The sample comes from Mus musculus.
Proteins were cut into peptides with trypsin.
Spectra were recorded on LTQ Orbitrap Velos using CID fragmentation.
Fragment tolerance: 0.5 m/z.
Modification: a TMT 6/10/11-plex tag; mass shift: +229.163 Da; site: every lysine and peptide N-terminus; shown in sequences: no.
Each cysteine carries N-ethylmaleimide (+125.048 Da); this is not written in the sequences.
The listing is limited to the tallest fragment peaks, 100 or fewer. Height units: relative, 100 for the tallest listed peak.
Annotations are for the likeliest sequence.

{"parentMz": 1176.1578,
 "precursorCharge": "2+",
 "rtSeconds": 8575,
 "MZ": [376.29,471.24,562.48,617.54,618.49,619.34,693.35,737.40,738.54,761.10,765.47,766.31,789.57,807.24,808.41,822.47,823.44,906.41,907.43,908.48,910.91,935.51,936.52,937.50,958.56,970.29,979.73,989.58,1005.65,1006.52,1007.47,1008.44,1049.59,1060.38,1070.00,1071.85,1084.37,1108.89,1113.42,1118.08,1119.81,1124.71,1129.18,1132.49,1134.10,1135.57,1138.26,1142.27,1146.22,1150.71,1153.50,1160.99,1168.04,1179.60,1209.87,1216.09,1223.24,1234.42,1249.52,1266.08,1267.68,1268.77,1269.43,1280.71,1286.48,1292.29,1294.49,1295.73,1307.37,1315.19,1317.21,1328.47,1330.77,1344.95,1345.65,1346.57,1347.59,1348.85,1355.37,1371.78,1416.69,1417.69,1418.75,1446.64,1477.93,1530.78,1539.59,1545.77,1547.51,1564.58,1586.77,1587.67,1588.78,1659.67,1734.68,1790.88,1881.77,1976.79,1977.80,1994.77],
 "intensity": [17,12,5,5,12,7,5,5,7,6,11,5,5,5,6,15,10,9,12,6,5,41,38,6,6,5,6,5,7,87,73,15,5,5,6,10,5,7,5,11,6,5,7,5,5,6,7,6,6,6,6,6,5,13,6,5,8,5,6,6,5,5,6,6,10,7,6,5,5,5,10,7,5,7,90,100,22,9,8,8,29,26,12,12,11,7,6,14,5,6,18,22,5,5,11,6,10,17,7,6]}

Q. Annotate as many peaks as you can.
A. {"376.29": "y1", "471.24": "b2", "618.49": "b3", "693.35": "y4", "737.40": "a4", "765.47": "b4 or y12(2+)", "807.24": "y5", "822.47": "b5", "823.44": "b5 isotope", "906.41": "y6", "907.43": "a6", "935.51": "b6", "989.58": "b7-NH3", "1005.65": "y7", "1006.52": "b7", "1345.65": "y10", "1346.57": "b10", "1347.59": "b10 isotope", "1416.69": "y11", "1417.69": "y11 isotope", "1586.77": "y13"}

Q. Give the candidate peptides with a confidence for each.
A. QIFFGLAPGWVVNMADK
ID confidence: 99%
Could also be: none found

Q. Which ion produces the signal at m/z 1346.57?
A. Ion: b10. m/z: 1346.57. Corresponds to the first 10 residues (QIFFGLAPGW), charge 1+.

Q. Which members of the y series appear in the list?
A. y1, y4, y5, y6, y7, y10, y11 and y13.

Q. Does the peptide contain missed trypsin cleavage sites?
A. Zero missed sites.

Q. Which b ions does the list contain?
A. b2, b3, b5, b6, b7 and b10.